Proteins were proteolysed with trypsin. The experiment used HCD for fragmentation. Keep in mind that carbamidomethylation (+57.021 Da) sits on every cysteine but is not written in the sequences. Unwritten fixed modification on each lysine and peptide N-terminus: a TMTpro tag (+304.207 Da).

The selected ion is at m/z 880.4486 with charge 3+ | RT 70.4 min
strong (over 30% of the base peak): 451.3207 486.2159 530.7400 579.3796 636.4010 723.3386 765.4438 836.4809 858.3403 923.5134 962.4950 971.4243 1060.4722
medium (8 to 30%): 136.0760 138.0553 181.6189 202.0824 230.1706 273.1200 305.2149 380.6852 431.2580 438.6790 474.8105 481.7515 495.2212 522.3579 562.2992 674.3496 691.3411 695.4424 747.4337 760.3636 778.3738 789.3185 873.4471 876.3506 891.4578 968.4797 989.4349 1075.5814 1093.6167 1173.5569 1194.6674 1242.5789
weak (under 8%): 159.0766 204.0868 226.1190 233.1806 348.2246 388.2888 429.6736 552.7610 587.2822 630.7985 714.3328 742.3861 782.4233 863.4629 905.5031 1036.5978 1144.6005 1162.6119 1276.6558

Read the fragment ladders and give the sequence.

The precursor m/z of 880.4486 at charge 3+ translates to a neutral mass of 2638.324 Da.

In the y series, reading runs from the C-terminus and begins at water plus a proton (19.018):
y1 451.3207: +432.3029 = K(+304.21)
y2 522.3579: +71.0372 = A
y3 579.3796: +57.0217 = G
y4 636.4010: +57.0214 = G
y5 765.4438: +129.0428 = E
y6 836.4809: +71.0371 = A
y7 923.5134: +87.0325 = S
y8 1036.5978: +113.0844 = L/I
y9 1093.6167: +57.0189 = G
y10 1194.6674: +101.0507 = T
From: last y ion; to: whole peptide (MH+); difference: 1444.66 = a gap (residues unknown)

b series (read from the N-terminus; start 1.007, a proton):
b? 789.3185: +788.3112 = a gap (residues unknown)
b? 876.3506: +87.0321 = S
b? 989.4349: +113.0843 = L/I
b? 1060.4722: +71.0373 = A
b? 1173.5569: +113.0847 = L/I

The complement of y 1194.6674 lies 272.11 from b 1173.5569: a gap (residues unknown)

The steps fix [788.3112 Da]SLAL[272.11 Da]TGLSAEGGAK, where a mass stands for residues that they leave open. I and L are not distinguished.

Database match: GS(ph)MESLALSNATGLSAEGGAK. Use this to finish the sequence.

(tmtpro)-GS(ph)ME weighs 788.310, for the gap of 788.3112.
SNA weighs 272.112, for the gap of 272.11.
Whole peptide: calculated 2638.317 Da, measured 2638.324.

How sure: almost certain, 99%
Ions assigned: 159.0766 int. TG, 202.0824 int. SN, 273.1200 int. SNA, 305.2149 whole tag, 431.2580 b2-98, 451.3207 y1, 522.3579 y2, 562.2992 b3-98, 579.3796 y3, 636.4010 y4, 691.3411 b4-98, 747.4337 y5-18, 765.4438 y5, 778.3738 b5-98, 789.3185 b4, 836.4809 y6, 858.3403 b5-18, 876.3506 b5, 891.4578 b6-98, 905.5031 y7-18, 923.5134 y7, 962.4950 b7-98, 971.4243 b6-18, 989.4349 b6, 1036.5978 y8, 1060.4722 b7, 1075.5814 b8-98, 1093.6167 y9, 1162.6119 b9-98, 1173.5569 b8, 1194.6674 y10, 1242.5789 b9-18, 1276.6558 b10-98